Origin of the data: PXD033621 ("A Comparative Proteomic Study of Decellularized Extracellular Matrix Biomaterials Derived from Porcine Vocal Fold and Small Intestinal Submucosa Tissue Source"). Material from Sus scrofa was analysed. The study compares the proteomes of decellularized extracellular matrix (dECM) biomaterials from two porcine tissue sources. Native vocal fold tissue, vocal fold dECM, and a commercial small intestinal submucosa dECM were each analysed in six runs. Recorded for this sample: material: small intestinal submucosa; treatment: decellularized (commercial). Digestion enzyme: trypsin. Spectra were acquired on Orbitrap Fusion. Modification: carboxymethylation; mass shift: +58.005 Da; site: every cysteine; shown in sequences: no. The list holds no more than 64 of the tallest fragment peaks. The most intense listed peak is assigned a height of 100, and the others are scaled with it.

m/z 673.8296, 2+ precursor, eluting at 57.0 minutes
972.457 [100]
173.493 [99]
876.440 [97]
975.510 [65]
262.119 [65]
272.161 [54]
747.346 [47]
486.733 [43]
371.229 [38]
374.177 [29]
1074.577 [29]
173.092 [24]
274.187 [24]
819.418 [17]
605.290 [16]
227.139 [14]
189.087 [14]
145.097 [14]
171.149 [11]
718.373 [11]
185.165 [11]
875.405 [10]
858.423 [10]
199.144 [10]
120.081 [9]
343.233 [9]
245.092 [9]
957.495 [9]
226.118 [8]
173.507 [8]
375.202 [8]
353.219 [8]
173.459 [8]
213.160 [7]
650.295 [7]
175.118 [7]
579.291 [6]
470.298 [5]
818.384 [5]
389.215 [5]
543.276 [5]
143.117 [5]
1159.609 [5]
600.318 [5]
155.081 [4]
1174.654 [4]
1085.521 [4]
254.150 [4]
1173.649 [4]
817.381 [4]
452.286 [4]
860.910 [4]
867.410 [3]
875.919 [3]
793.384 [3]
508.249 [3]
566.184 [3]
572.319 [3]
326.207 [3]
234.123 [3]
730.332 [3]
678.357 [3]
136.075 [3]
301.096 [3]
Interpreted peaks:
y1 +R 175.12
y6 650.30
y7 +P 747.35
y7²⁺ 374.18
y8 +A 818.38
y9 +G 875.41
y10 +P 972.46
y10²⁺ 486.73
y11²⁺ +I 543.28
b2 +FN 262.12
b3 +I 375.20
b6 +PGA 600.32
b2-NH3 245.09
a2 234.12
a6 572.32
int. PGA 226.12
imm F 120.08
Candidates, best first:
- FNIPGAPPASM[Dioxidation]GR (85%)
PTMs: dioxidation on M11 | Chemical formula: C58H91N17O18S | Mass error: -0.2 ppm | Share of listed intensity explained: 34% | Cleavages seen: 7 of 12 | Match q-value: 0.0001 | Order not shown by the fragments: F1-N2, P8-G12